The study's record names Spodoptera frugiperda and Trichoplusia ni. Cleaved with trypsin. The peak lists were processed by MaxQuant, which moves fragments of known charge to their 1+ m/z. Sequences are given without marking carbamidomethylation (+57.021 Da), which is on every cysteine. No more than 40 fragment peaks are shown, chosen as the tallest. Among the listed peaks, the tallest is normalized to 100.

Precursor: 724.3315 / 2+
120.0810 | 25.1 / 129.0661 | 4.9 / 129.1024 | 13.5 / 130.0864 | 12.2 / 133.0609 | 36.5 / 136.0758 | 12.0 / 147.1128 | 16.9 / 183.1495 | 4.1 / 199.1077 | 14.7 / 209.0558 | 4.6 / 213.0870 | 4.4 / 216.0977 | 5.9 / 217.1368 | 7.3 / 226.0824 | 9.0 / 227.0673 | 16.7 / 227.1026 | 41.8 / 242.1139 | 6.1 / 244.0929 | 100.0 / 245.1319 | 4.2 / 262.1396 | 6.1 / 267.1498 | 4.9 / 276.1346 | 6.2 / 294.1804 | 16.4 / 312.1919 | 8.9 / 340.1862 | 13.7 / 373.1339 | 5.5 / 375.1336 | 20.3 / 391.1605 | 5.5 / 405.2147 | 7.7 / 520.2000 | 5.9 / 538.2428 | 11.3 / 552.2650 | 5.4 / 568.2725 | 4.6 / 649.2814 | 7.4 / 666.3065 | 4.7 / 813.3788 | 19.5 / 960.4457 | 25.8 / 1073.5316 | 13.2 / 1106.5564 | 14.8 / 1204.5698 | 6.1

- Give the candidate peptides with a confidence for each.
  DQMLFFQDEFK 0.99

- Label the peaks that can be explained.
  120.0810 F immonium, 129.1024 y1-H2O, 130.0864 y1-NH3, 147.1128 y1, 216.0977 a2, 217.1368 ML-CO internal, 226.0824 b2-H2O, 227.0673 b2-NH3, 244.0929 b2, 245.1319 ML internal, 276.1346 FQ internal, 294.1804 y2, 373.1339 QDE internal, 375.1336 b3, 391.1605 FQD internal, 405.2147 y3-H2O, 520.2000 FQDE internal, 649.2814 y5-NH3, 666.3065 y5, 813.3788 y6, 960.4457 y7, 1073.5316 y8, 1204.5698 y9

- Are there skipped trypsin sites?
  None were missed.

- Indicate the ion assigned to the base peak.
  Assignment for m/z 244.0929: b2, i.e. the first 2 residues (DQ), charge 1+.

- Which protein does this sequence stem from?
  Islet cell autoantigen 1 (LOC118272754, A0A9R0D9I6, Spodoptera frugiperda), residues 264 to 274; it is shared, with other genes numbering 2.

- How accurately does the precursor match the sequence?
  theoretical_mz=724.3318; error=-0.3 ppm.